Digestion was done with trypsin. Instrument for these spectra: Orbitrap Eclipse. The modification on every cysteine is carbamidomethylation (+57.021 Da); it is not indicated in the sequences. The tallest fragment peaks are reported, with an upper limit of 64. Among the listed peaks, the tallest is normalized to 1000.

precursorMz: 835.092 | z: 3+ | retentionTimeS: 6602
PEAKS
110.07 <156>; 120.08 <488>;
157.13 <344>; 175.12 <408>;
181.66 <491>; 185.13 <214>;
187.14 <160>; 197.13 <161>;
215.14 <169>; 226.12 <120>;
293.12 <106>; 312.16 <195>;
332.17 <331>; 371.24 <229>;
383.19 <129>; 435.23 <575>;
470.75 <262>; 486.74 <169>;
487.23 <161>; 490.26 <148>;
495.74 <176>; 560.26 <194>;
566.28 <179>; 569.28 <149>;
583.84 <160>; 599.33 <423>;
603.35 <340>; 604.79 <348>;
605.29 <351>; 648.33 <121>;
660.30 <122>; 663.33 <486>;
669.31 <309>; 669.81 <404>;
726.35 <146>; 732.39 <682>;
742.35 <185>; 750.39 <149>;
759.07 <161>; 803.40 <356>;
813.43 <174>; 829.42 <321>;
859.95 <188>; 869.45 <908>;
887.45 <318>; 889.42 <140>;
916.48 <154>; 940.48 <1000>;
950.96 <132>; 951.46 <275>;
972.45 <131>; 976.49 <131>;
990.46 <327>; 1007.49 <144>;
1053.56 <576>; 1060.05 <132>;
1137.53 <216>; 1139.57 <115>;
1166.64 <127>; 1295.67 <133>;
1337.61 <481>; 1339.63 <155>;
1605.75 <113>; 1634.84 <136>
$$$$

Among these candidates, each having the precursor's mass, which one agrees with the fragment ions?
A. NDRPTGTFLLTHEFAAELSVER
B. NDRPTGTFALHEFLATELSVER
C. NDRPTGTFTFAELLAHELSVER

The answer is NDRPTGTFTFAELLAHELSVER, option C. Matched ions (b and y): 8 for A, 9 for B and 24 for C.

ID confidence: confident, 99%
Interpreted peaks:
| m/z | ion |
|---|---|
| 940.48 | y8 |
| 869.45 | y7 |
| 732.39 | y6 |
| 1053.56 | y9 |
| 435.23 | y7^2+ |
| 120.08 | F immonium |
| 1337.61 | b12 |
| 175.12 | y1 |
| 669.81 | b12^2+ M+1 |
| 605.29 | internal PTGTFT |
| 604.79 | b11^2+ |
| 157.13 | internal LA-CO |
| 603.35 | y5 |
| 990.46 | b9 |
| 829.42 | p-NH3^3+ |
| 669.31 | b12^2+ |
| 951.46 | b17^2+ M+1 |
| 470.75 | y8^2+ |
| 1137.53 | b10 |
| 185.13 | internal LA |
| 560.26 | b10-H2O^2+ |
| 742.35 | b7 |
| 566.28 | b5-H2O |
| 495.74 | b9^2+ |
| 486.74 | b9-H2O^2+ |
| 487.23 | b9-NH3^2+ |
| 583.84 | y10^2+ |
| 110.07 | H immonium |
| 569.28 | b10^2+ |
| 490.26 | y4 |
| 1007.49 | b18^2+ |
| 889.42 | b8 |
| 1634.84 | b15 |
| 1295.67 | y11 |
| 950.96 | b17^2+ |
| 972.45 | b9-H2O |
| 1166.64 | y10 |
| 660.30 | b12-H2O^2+ |